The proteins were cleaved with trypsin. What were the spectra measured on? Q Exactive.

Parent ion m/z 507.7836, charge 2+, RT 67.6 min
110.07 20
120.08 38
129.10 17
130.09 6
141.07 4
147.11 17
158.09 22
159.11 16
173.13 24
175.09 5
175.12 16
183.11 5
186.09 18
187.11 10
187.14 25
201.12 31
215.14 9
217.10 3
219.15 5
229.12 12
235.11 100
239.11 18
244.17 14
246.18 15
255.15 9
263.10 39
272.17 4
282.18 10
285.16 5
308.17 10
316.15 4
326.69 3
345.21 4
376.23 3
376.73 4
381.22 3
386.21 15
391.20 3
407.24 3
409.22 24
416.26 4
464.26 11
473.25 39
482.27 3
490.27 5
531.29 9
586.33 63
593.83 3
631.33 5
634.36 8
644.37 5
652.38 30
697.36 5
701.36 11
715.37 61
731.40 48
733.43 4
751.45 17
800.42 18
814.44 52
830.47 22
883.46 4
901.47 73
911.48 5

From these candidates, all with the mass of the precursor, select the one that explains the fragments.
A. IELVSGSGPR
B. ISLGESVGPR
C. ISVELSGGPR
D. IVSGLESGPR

C, which is ISVELSGGPR. How many b and y ions match? 4 for A, 6 for B, 9 for C and 4 for D.

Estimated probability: 99%
Identified fragments: y9 (901.47), y6 (586.33), y7 (715.37), y8 (814.44), y5 (473.25), b2 (201.12), a2 (173.13), y1-NH3 (158.09), y1 (175.12), y4 (386.21), b3-H2O (282.18), y2-NH3 (255.15), b2-H2O (183.11), y6-NH3++ (285.16), y7-H2O (697.36), int. SVE (316.15), y2 (272.17), y9-H2O (883.46)